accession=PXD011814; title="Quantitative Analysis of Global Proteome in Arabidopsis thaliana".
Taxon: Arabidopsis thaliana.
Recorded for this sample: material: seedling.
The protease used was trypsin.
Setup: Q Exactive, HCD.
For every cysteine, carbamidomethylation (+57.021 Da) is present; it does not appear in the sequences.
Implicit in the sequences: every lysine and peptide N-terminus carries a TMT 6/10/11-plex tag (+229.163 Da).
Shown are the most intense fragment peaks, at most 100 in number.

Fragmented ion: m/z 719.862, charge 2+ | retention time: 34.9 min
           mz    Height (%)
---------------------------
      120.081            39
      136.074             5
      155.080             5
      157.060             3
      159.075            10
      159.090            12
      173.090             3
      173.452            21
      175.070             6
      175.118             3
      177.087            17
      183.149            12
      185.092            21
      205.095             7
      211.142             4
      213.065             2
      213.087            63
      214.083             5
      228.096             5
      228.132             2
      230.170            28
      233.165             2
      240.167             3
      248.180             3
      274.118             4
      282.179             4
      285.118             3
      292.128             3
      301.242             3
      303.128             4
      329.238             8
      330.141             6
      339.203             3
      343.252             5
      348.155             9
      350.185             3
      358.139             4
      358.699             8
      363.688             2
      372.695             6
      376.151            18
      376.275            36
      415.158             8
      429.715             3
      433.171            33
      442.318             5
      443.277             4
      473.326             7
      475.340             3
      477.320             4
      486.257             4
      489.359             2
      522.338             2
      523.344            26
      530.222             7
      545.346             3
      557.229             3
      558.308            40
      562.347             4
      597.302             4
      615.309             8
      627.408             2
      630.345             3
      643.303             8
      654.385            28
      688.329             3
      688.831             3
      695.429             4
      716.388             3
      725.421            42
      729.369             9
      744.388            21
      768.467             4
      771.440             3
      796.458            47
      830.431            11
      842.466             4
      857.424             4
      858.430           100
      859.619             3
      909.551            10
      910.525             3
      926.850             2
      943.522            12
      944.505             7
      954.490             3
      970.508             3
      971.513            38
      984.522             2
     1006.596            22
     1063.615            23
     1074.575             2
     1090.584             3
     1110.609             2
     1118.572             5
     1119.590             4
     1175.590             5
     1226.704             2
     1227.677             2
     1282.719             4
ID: VNDWNLFGSSA - 99%
Molecular formula: C62[13C]4H96N15[15N]O20; Calculated monoisotopic mass: 1437.7091 Da; Measured neutral mass: 1437.709 Da
Peak assignments: 120.081 -> immonium F | 159.075 -> y2-H2O | 159.090 -> immonium W | 177.087 -> y2 | 230.170 -> whole tag | 274.118 -> internal-FGS-H2O | 292.128 -> internal-FGS | 301.242 -> a1 | 303.128 -> y4-H2O | 329.238 -> b1 | 443.277 -> b2 | 558.308 -> b3 | 716.388 -> a4 | 744.388 -> b4 | 830.431 -> a5 | 858.430 -> b5 | 943.522 -> a6 | 954.490 -> b6-NH3 | 971.513 -> b6 | 1090.584 -> a7 | 1118.572 -> b7 | 1175.590 -> b8